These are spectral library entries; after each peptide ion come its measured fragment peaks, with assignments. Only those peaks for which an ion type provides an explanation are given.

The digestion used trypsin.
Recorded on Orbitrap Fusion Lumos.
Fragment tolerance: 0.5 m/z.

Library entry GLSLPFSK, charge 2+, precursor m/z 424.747
171.12 10 b2
216.19 3 y2-18
217.20 4 y2-17
234.20 12 y2
240.15 6 b3-18
258.13 6 b3
353.24 3 b4-18
381.21 8 y3
382.12 3 y3 iso1
460.29 7 y4-18
478.33 100 y4
573.36 3 y5-18
591.40 10 y5
660.41 3 y6-18
678.39 71 y6
How sure: 99%

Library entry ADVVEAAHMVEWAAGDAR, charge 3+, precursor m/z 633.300
159.10 18 imm(W)
187.17 10 b2
246.18 40 y2
258.11 7 a3
286.23 21 b3
357.24 6 a4
385.27 11 b4
418.24 25 y4
489.32 68 y5
560.29 50 y6
577.12 9 b11^2+
622.29 18 y11^2+
656.30 9 b7
657.57 14 y12^2+
692.98 27 y13^2+
746.46 50 y7
748.51 25 y14-18^2+
757.58 57 y14^2+
765.39 9 a8
769.59 7 b15^2+
793.44 15 b8
807.10 84 y15^2+
856.61 31 y16^2+
862.56 7 b17^2+
875.39 49 y8
914.15 20 y17^2+
924.40 30 b9
974.54 33 y9
1023.60 25 b10
1105.58 38 y10
1152.57 100 b11
1242.60 16 y11
1338.75 7 b12
How sure: 99%

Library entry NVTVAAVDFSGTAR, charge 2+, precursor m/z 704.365
175.15 5 y1
186.12 17 a2
214.17 13 b2
297.14 16 b3-18
315.21 7 b3
396.26 11 b4-18
404.26 8 y4
414.29 4 b4
468.26 4 b5-17
485.26 6 b5
491.28 5 y5
528.33 5 a6
538.36 3 b6-18
556.45 5 b6
638.39 24 y6
736.38 3 y7-17
753.45 33 y7
852.48 36 y8
923.59 54 y9
977.50 3 y10-17
994.51 100 y10
1093.70 40 y11
1176.70 4 y12-18
1194.67 81 y12
How sure: 99%

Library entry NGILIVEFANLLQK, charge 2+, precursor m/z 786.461
172.01 15 b2
257.16 8 a3 or y2-18
285.16 47 b3
381.25 10 b4-17
388.35 7 y3
398.22 36 b4
501.39 11 y4
511.32 9 b5
610.32 9 b6
615.45 18 y5
686.48 21 y6
777.68 9 precursor-18^2+
833.55 32 y7
944.61 12 y8-18
962.56 59 y8
1044.63 8 y9-17
1061.65 100 y9
1174.74 80 y10
1184.66 9 b11
1270.84 8 y11-17
1287.83 84 y11
How sure: 99%

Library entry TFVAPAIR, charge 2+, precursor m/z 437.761
175.15 5 y1
221.11 45 a2
249.11 23 b2
348.27 6 b3
419.31 5 b4
428.75 3 precursor-18^2+
456.35 33 y4
509.32 3 y5-18
527.34 52 y5
626.43 100 y6
773.55 6 y7
How sure: 99%

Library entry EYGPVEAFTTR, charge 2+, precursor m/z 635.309
265.11 21 a2
275.15 11 b2-18
293.14 4 b2
377.20 7 y3
429.23 5 b4-18
460.96 25 y8^2+
489.25 9 y9^2+
518.21 2 a5
524.31 23 y4
528.20 10 b5-18
546.32 2 b5
571.01 3 y10^2+
595.33 48 y5
657.28 3 b6-18
706.42 9 y6-18
724.42 100 y6
805.51 2 y7-18
823.45 27 y7
902.60 3 y8-18
920.52 34 y8
977.54 92 y9
How sure: 99%